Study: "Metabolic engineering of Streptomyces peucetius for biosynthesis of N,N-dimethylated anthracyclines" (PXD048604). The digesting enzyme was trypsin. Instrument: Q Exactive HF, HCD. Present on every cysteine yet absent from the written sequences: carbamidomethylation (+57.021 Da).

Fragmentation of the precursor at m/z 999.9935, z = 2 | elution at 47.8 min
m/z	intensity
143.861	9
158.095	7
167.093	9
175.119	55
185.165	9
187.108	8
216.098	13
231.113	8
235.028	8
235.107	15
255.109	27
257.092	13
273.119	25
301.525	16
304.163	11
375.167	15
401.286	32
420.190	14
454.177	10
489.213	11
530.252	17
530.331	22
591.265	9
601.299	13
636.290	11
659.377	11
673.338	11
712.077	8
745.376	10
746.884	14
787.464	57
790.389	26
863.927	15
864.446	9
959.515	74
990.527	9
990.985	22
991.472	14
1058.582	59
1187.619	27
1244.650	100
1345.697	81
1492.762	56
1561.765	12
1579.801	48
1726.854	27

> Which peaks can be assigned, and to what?
| m/z | ion |
|---|---|
| 158.095 | y1-NH3 |
| 175.119 | y1 |
| 216.098 | internal SQ |
| 235.107 | internal FS |
| 255.109 | b3-H2O |
| 273.119 | b3 |
| 401.286 | y3 |
| 420.190 | b4 |
| 489.213 | b5-H2O |
| 530.331 | y4 |
| 659.377 | y5 |
| 746.884 | y13²⁺ |
| 787.464 | y6 |
| 790.389 | y14²⁺ |
| 863.927 | y15²⁺ |
| 959.515 | y8 |
| 990.985 | precursor-H2O²⁺ |
| 991.472 | precursor-NH3²⁺ |
| 1058.582 | y9 |
| 1187.619 | y10 |
| 1244.650 | y11 |
| 1345.697 | y12 |
| 1492.762 | y13 |
| 1561.765 | y14-H2O |
| 1579.801 | y14 |
| 1726.854 | y15 |

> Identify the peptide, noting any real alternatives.
GSQFSFTGEVGDKEELLR
Assignment confidence: 0.99
Also possible: n/a

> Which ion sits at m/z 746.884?
At m/z 746.884 the ion is y13²⁺, which denotes the last 13 residues (FTGEVGDKEELLR), charge 2+.

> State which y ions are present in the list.
y1, y3, y4, y5, y6, y8, y9, y10, y11, y12, y13, y14 and y15.

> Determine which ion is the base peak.
m/z 1244.650 corresponds to y11, i.e. the last 11 residues (GEVGDKEELLR), charge 1+.

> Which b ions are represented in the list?
b3 and b4.